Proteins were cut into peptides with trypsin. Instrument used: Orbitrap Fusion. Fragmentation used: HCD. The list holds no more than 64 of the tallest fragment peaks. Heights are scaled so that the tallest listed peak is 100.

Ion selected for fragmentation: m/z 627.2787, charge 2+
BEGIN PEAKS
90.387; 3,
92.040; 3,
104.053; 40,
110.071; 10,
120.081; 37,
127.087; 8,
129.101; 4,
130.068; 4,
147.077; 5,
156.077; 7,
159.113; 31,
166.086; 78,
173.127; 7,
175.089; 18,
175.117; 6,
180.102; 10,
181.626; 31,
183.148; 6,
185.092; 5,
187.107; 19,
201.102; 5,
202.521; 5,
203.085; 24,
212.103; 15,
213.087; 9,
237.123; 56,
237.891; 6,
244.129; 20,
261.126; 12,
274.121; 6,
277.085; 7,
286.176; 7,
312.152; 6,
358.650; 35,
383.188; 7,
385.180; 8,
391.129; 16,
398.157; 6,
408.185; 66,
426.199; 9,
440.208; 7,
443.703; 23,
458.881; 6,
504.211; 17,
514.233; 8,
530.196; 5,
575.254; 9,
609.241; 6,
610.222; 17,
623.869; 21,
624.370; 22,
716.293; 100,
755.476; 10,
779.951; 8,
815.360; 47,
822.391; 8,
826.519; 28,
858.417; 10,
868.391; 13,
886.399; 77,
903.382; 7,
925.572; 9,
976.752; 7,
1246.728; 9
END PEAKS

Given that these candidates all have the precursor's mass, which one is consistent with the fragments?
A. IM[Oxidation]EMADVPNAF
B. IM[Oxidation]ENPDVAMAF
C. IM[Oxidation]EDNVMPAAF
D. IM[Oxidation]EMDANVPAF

IM[Oxidation]ENPDVAMAF, labeled B.

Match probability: 0.99
Assigned peaks: Imm-M 104.053; Imm-F 120.081; y1 166.086; int. AM-CO 175.089; int. PD-CO 185.092; int. AM 203.085; int. NP 212.103; int. PD 213.087; y2 237.123; b2 261.126; int. AMA 274.121; int. M[Oxidation]E 277.085; int. M[Oxidation]EN 391.129; int. NPDV 426.199; b4 504.211; int. PDVAM 514.233; b6 716.293; b7 815.360; b8-H2O 868.391; b8 886.399